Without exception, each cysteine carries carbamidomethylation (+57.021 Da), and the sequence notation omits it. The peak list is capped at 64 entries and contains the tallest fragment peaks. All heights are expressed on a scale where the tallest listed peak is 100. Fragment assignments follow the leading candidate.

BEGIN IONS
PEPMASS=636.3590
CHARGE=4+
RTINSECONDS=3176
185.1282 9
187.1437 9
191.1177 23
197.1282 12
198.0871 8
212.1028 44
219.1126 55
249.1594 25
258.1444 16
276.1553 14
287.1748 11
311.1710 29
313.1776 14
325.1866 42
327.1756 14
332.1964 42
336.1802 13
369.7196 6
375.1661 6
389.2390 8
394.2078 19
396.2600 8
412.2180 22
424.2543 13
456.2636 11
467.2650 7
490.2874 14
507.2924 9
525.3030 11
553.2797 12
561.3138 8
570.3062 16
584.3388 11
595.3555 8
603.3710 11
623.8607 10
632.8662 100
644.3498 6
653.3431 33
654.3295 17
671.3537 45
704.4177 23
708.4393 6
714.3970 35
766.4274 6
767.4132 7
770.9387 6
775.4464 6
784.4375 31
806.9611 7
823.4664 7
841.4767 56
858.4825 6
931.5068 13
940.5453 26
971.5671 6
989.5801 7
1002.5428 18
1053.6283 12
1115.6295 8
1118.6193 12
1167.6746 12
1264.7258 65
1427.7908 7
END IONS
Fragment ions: 276.1553 y2+ | 389.2390 y3+ | 490.2874 y4+ | 603.3710 y5+ | 704.4177 y6+ | 841.4767 y7+ | 940.5453 y8+ | 1053.6283 y9+ | 1167.6746 y10+ | 584.3388 y10++ | 1264.7258 y11+ | 632.8662 y11++ | 1427.7908 y12+ | 714.3970 y12++ | 770.9387 y13++ | 456.2636 b4+ | 570.3062 b5+ | 671.3537 b6+ | 336.1802 b6++ | 784.4375 b7+ | 931.5068 b8+ | 1002.5428 b9+ | 1115.6295 b10+ | 258.1444 y2-H2O+ | 823.4664 y7-H2O+ | 623.8607 y11-H2O++ | 553.2797 b5-NH3+ | 653.3431 b6-H2O+ | 654.3295 b6-NH3+ | 327.1756 b6-H2O++ | 766.4274 b7-H2O+ | 767.4132 b7-NH3+ | 185.1282 internal AL | 191.1177 internal FA-CO | 197.1282 internal PV | 212.1028 internal PN | 219.1126 internal FA | 311.1710 internal PVN | 325.1866 internal PNL | 332.1964 internal LFA | 375.1661 internal YPN | 412.2180 internal PVNT | 424.2543 internal PNLV | 525.3030 internal PVNTL | 561.3138 internal PNLVH
Candidate: KMPVNTLFALYPNLVHTLTLEK
Match confidence: 99%
Molecular formula: C119H192N28O31S; Monoisotopic mass: 2541.4029 Da; Error: +1.6 ppm; Explained intensity: 85%; Protein: Immunogenic protein (VSAL_I1229, B6EJP9); Location: 99-120; Measured neutral mass: 2541.407 Da; Stretches of unproven order: K1-V4, E21-K22

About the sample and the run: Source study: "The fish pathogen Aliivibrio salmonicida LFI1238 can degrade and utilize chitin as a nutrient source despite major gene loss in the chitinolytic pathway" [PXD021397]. Sample from Aliivibrio salmonicida LFI1238. Sample details: strain: LFI1238; medium: minimal medium with 1% beta-chitin as sole carbon source; time: mid-exponential phase. The enzyme used for digestion was trypsin. The instrument in this experiment was Q Exactive; ions were fragmented by HCD.